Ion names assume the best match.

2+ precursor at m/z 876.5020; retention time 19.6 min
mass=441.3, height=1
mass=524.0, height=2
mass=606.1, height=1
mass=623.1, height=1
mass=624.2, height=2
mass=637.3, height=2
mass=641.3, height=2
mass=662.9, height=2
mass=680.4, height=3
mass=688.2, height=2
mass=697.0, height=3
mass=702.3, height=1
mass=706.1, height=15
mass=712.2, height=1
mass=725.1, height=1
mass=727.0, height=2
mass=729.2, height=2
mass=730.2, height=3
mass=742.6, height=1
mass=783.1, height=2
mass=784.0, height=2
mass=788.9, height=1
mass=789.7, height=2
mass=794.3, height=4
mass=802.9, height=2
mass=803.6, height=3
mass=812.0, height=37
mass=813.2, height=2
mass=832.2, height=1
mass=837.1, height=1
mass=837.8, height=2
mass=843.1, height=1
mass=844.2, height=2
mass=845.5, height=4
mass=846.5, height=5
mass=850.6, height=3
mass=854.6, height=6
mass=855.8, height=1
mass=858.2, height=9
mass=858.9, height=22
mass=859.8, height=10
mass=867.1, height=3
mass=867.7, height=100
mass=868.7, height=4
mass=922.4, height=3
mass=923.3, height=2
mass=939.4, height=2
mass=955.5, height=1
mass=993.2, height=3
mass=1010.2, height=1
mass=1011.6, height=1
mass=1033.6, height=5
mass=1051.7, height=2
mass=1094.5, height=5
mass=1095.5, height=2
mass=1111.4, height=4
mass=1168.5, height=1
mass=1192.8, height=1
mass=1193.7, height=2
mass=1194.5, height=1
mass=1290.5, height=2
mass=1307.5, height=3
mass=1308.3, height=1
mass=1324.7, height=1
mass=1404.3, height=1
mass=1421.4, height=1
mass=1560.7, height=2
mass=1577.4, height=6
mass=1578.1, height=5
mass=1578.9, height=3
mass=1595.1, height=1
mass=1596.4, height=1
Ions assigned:
| m/z | ion |
|---|---|
| 697.0 | y6 |
| 1111.4 | y11 |
| 727.0 | y14(2+) +KNV |
| 812.0 | y16(2+) +GL |
| 794.3 | y7-17 |
| 993.2 | y10-17 |
| 1307.5 | y13-17 |
| 524.0 | b5-18 |
| 1290.5 | b14-18 |
| 1560.7 | b16-17 |
| 867.7 | precursor-18(2+) |
Assignment: EGLKNVTAGANPVGIRR - 0.99
Calculated monoisotopic mass: 1750.9802 Da | Precursor error: +5.3 ppm | Matched intensity: 47% | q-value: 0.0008 | Source protein: Chaperonin GroEL (groEL, A0A2T5I8C0) | Residues: 101-117 | Neutral mass: 1750.989 Da | Stretches of unproven order: G2-L3, K4-V6, T7-N11, P12-R17

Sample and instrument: The sample was sourced from Trichococcus patagoniensis. The sample: strain: DSM 18806T; material: cells; treatment: growth at 0 °C; extract: French press lysate, in-gel tryptic digest; fraction: gel slice b. Cleavage enzyme: trypsin. The spectra come from LTQ Orbitrap, and fragmentation was by CID. Fragments were measured at unit resolution, so match them within 0.5 m/z.